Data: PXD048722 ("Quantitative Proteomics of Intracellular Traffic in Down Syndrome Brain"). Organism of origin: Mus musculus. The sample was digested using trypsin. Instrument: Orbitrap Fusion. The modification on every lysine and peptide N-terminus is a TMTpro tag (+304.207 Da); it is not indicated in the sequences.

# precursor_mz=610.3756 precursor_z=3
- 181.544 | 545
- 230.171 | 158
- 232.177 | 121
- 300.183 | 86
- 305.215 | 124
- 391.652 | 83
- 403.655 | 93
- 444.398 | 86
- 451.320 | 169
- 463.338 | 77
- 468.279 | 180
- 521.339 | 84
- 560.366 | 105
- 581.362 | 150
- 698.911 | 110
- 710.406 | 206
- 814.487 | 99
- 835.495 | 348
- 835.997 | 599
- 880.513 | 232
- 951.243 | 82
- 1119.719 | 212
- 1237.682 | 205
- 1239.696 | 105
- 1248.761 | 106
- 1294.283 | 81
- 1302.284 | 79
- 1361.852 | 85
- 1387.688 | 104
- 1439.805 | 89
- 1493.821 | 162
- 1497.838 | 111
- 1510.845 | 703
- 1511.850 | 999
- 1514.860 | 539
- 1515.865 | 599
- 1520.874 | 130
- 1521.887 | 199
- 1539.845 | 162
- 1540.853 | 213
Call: YLELGITQRK
Reliability: confident, 98%
Competing matches: none in contention
Modifications: only the fixed ones | Theoretical neutral mass: 1828.1068 Da | Precursor mass error: -1.0 ppm | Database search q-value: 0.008 | Species: Mus musculus | Order taken from the database: L4-G5, I6-R9
Fragment ions:
451.320: y1
1119.719: y7
560.366: y7²⁺
1248.761: y8
1361.852: y9
468.279: b1
581.362: b2
710.406: b3
880.513: b5
305.215: whole tag